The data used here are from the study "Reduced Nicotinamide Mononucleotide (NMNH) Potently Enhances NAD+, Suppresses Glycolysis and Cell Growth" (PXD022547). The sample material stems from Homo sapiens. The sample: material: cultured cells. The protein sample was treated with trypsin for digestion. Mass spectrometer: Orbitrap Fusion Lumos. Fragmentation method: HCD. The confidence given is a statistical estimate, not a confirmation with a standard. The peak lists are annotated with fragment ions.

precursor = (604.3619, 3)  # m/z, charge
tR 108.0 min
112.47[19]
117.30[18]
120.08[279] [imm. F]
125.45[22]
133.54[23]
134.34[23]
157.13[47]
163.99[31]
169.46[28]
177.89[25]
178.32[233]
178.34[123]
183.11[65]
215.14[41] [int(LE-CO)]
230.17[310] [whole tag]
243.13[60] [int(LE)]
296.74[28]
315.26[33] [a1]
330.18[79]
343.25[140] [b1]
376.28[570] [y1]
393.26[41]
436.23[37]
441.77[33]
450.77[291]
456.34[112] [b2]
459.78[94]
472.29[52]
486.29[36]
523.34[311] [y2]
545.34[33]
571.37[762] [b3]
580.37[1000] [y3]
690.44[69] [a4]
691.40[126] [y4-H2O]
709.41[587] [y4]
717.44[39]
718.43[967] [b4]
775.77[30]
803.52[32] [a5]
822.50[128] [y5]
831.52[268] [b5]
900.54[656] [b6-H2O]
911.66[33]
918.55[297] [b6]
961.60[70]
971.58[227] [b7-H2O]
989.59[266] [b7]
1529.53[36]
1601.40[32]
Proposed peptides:
1. [TMT6plex]-IIDFLSALEGFK[TMT6plex] - confident, 99%
PTMs: a TMT 6/10/11-plex tag on the N-terminus and a TMT 6/10/11-plex tag on K12 | Elemental formula: C81[13C]8H141N15[15N]2O22 | Error: -0.4 ppm | Matched intensity: 82% | Bonds covered: 11 of 11 | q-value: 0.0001 | Protein match: DNA mismatch repair protein Msh6 (MSH6, P52701) | Protein positions: 855-866 | Organism: Homo sapiens